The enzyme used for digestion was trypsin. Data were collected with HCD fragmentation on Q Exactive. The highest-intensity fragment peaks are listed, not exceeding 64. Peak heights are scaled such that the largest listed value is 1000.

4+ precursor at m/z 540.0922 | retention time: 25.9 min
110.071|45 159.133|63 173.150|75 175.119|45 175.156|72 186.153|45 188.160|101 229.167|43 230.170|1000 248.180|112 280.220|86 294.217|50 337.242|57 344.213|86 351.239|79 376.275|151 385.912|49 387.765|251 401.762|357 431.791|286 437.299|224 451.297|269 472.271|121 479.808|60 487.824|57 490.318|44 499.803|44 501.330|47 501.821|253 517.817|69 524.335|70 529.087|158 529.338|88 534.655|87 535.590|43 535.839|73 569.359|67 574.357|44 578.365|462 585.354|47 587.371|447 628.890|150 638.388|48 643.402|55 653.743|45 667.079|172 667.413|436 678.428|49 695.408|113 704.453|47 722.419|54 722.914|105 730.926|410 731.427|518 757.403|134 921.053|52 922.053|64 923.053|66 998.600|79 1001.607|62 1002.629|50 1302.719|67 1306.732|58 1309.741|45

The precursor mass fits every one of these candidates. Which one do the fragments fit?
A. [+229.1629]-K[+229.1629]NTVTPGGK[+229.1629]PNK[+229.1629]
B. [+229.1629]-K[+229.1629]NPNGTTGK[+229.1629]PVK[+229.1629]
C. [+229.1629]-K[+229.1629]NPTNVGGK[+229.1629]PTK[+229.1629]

The answer is A, [+229.1629]-K[+229.1629]NTVTPGGK[+229.1629]PNK[+229.1629].

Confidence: 99%
Fragment matches: y1 +K[+229.1629] 376.28 | y2 +N 490.32 | y3 +P 587.37 | y5(2+) +GK[+229.1629] 501.33 | y7(2+) +PG 578.37 | y7(3+) 385.91 | y8(2+) +T 628.89 | y9(2+) +V 678.43 | b1(2+) +[+229.1629]-K[+229.1629] 294.22 | b2(2+) +N 351.24 | b3(2+) +T 401.76 | b4(2+) +V 451.30 | b5 +T 1002.63 | b5(2+) 501.82 | b9(3+) 524.34 | y3-H2O 569.36 | prec-H2O(4+) 535.59 | prec-NH3(4+) 535.84 | whole tag 230.17